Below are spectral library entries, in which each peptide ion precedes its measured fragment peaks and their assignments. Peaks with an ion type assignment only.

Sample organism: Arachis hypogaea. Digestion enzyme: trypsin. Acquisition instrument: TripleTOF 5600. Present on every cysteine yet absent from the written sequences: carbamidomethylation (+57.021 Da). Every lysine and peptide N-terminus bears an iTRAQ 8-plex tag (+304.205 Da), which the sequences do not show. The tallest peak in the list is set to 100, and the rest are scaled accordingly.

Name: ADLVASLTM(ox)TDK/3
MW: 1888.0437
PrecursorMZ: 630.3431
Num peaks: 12
376.255 18 b1
451.323 18 y1
491.270 100 b2
566.339 35 y2
576.365 12 a3
604.355 45 b3
667.384 23 y3
703.417 32 b4
774.463 33 b5
843.475 29 b6-H2O
861.492 28 b6
1057.631 11 b8-H2O
Confidence: firm, 99%

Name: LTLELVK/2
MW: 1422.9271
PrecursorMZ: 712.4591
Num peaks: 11
390.299 19 a1
418.294 90 b1
451.318 100 y1
519.345 25 b2
550.380 19 y2
632.418 16 b3
663.482 21 y3
761.480 24 b4
874.568 29 b5
905.596 15 y5
973.624 30 b6
Confidence: firm, 98%

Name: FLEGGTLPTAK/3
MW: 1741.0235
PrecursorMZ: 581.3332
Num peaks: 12
305.213 58 intact tag
424.283 18 a1
451.322 100 y1
452.279 95 b1
522.352 32 y2
565.372 21 b2
623.409 17 y3
694.412 33 b3
720.457 33 y4
808.464 15 b5
891.505 21 b6-H2O
909.499 25 b6
Confidence: firm, 99%

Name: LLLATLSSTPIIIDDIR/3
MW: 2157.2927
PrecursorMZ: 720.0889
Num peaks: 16
175.120 17 y1
288.203 100 y2
305.210 13 intact tag
324.224 19 internal PII
403.228 13 y3
418.294 71 b1
531.378 78 b2
631.342 26 y5
644.467 18 b3
715.515 31 b4
798.539 73 b5-H2O
929.627 16 b6
954.554 87 y8
998.636 17 b7-H2O
1055.596 22 y9
1085.704 12 b8-H2O
Confidence: firm, 99%

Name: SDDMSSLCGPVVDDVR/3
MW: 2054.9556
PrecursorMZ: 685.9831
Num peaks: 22
104.054 10 imm. M
133.044 12 imm. C(cam)
158.092 12 y1-NH3
175.117 44 y1
257.160 14 y2-NH3
274.189 100 y2
305.212 16 intact tag
315.109 9 internal CGP
330.126 10 internal VDD
389.215 20 y3
392.237 11 b1
504.240 12 y4
507.263 19 b2
603.318 15 y5
622.308 57 b3
753.338 19 b4
799.444 24 y7
822.370 11 b5-H2O
856.443 41 y8
909.394 41 b6-H2O
927.394 12 b6
1016.464 14 y9
Confidence: firm, 99%

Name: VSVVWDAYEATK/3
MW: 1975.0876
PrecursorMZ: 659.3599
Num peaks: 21
136.075 67 imm. Y
159.091 26 imm. W
302.111 25 internal WD
305.210 15 intact tag
376.281 7 a1
401.181 11 internal VWD
404.278 59 b1
451.316 85 y1
473.297 19 b2-H2O
491.311 35 b2
552.364 43 y2
572.370 27 b3-H2O
590.372 53 b3
623.397 41 y3
689.447 100 b4
752.456 17 y4
875.524 19 b5
915.526 12 y5
990.557 10 b6
1061.579 47 b7
1224.644 6 b8
Confidence: firm, 99%